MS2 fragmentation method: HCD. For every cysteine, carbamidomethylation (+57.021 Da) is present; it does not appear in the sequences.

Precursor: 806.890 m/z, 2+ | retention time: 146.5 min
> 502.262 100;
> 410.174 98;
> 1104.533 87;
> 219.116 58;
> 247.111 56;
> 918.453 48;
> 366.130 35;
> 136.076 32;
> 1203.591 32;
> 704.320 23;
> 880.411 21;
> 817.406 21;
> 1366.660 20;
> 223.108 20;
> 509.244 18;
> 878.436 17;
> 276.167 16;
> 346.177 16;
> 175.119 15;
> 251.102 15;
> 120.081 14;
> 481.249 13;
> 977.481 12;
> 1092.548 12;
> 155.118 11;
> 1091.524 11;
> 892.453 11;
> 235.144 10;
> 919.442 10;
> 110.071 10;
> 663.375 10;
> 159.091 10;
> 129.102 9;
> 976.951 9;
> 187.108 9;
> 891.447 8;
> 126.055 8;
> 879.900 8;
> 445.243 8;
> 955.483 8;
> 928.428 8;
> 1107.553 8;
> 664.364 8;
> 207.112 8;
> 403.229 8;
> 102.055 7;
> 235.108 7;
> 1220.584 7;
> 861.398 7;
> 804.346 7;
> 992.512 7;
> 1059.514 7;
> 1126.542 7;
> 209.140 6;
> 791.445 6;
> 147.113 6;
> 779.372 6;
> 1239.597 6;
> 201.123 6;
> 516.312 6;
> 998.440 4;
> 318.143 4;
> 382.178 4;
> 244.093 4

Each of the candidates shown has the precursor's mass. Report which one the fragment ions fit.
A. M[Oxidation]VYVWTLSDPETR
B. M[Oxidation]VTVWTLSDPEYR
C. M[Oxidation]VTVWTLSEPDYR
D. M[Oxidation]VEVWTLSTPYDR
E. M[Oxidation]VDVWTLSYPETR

Candidate A. Ion types: b and y; matched: 12 for A, 3 for B, 3 for C, 3 for D and 5 for E.

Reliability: 99%
Peak annotations:
175.12 y1
276.17 y2
502.26 y4
704.32 y6
817.41 y7
918.45 y8
1104.53 y9
1203.59 y10
1366.66 y11
247.11 b2
410.17 b3
509.24 b4
346.18 b3-CH4SO
445.24 b4-CH4SO
891.45 b7-H2O
219.12 a2
382.18 a3
481.25 a4
201.12 internal LS
102.06 imm(E)
136.08 imm(Y)
159.09 imm(W)